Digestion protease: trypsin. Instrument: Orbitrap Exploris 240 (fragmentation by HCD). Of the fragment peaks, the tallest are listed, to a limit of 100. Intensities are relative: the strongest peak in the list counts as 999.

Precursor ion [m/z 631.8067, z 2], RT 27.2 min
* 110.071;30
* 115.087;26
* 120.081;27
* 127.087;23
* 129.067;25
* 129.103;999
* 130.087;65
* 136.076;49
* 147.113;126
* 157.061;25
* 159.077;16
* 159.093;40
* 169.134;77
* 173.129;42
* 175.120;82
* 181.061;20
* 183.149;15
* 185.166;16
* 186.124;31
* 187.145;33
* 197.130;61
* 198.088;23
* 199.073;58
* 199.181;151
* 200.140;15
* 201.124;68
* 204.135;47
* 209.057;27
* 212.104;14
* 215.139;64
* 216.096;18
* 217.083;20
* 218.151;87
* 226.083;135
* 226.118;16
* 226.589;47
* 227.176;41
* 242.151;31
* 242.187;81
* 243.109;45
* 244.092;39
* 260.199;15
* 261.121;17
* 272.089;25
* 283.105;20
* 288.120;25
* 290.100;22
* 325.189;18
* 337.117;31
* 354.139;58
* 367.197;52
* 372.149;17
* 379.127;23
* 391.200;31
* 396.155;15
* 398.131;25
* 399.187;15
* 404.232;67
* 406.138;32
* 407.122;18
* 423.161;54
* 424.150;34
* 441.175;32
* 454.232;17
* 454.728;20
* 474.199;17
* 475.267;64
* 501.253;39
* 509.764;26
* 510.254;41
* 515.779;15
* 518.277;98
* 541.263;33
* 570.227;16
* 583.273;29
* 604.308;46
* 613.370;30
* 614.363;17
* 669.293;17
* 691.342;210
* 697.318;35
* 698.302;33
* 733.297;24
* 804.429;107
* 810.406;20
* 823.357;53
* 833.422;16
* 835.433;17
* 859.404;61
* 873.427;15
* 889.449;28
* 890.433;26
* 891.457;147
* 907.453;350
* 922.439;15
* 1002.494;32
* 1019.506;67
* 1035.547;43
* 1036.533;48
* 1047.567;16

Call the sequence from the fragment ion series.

The precursor at m/z 631.8067 with charge 2+ has a neutral mass of 1261.599 Da.

y ladder, read from the C-terminal end, beginning with water plus a proton (19.018):
y1 147.113: +128.095 = K
y2 218.151: +71.038 = A
y3 404.232: +186.081 = W
y4 475.267: +71.035 = A
y5 604.308: +129.041 = E
y6 691.342: +87.034 = S
y7 804.429: +113.087 = L/I
y8 891.457: +87.028 = S
y9 1019.506: +128.049 = Q
MH+ exceeds the last y ion by 243.10, corresponding to a gap consistent with D + Q, or E + N, or G + W

b ions: N-terminus first, starting mass one proton (1.007):
b2 244.092: +243.085 = a gap consistent with D + Q, or E + N, or G + W
b3 372.149: +128.057 = Q

That gives {243.085}QSLSEAWAK; these steps do not settle the rest. Each L may be isoleucine.

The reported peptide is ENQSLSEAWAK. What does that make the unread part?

243.085: EN, 243.086 by calculation
The whole peptide comes to 1261.594 Da, against 1261.599 measured.

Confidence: 99%
Fragment annotation: 129.103: y1-H2O, 130.087: y1-NH3, 147.113: y1, 159.093: Imm-W, 200.140: y2-H2O, 201.124: y2-NH3, 216.096: a2, 218.151: y2, 226.083: b2-H2O, 244.092: b2, 288.120: internal-SEA, 354.139: b3-H2O, 372.149: b3, 404.232: y3, 441.175: b4-H2O, 474.199: internal-SEAW, 475.267: y4, 501.253: y9-H2O 2+, 510.254: y9 2+, 604.308: y5, 691.342: y6, 804.429: y7, 891.457: y8, 1002.494: y9-NH3, 1019.506: y9